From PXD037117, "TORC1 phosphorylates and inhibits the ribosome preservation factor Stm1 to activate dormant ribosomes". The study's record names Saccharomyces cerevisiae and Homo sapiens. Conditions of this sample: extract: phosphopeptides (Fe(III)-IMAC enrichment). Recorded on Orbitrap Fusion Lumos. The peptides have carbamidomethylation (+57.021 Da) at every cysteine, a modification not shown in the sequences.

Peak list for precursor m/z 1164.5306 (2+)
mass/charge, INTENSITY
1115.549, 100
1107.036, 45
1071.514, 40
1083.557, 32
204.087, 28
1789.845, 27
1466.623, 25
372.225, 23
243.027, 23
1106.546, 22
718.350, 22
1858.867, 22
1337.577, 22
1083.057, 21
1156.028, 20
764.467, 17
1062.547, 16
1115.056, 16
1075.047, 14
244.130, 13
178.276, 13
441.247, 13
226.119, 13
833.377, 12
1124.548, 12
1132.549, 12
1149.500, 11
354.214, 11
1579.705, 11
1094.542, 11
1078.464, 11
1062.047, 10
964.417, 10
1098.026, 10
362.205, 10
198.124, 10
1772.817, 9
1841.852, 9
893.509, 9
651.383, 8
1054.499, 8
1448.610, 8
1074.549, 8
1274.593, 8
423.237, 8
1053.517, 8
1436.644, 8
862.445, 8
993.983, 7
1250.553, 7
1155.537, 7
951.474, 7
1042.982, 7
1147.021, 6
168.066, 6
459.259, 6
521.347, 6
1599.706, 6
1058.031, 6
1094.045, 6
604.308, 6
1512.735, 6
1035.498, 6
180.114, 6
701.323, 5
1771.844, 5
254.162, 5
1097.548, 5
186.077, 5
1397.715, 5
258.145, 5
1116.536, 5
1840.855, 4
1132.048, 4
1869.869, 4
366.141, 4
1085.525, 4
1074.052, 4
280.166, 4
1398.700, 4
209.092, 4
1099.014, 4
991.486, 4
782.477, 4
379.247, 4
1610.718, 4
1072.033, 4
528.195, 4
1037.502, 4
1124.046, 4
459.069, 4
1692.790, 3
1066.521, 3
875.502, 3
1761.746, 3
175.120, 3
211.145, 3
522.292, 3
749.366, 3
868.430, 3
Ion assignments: 211.145 internal-PL | 226.119 b_2-H2O | 244.130 b_2 | 258.145 y_2-NH3 | 354.214 b_3-H2O | 362.205 y_3 | 372.225 b_3 | 441.247 b_4-H3PO4 | 604.308 y_5 | 651.383 b_6-H3PO4 | 701.323 y_6-NH3 | 718.350 y_6 | 749.366 b_6 | 764.467 b_7-H3PO4 | 833.377 y_7 | 862.445 b_7 | 893.509 b_8-H3PO4 | 964.417 y_8 | 991.486 b_8 | 993.983 y_18-H3PO4 2+ | 1042.982 y_18 2+ | 1058.031 y_19-H3PO4 2+ | 1078.464 y_9 | 1115.549 parent-H3PO4 2+ | 1149.500 y_10 | 1155.537 parent-H2O 2+ | 1156.028 parent-NH3 2+ | 1337.577 y_12 | 1397.715 b_13-H3PO4 | 1398.700 b_13-H3PO4 iso1 | 1448.610 y_13-H2O | 1466.623 y_13 | 1512.735 b_14-H3PO4 | 1579.705 y_14 | 1610.718 b_14 | 1692.790 y_15 | 1771.844 y_16-H2O | 1772.817 y_16-NH3 | 1789.845 y_16 | 1858.867 y_17-H3PO4
Interpretation: DKKS[Phospho]PLIESTANMDNNQSQK
Probability correct: 99%
Next best: nothing close
Monoisotopic mass: 2327.0465 Da
Bond coverage: 14 of 19
Precursor neutral mass: 2327.047 Da
Residues whose order the peaks leave open: D1-K2, S9-T10, N16-Q17, S18-K20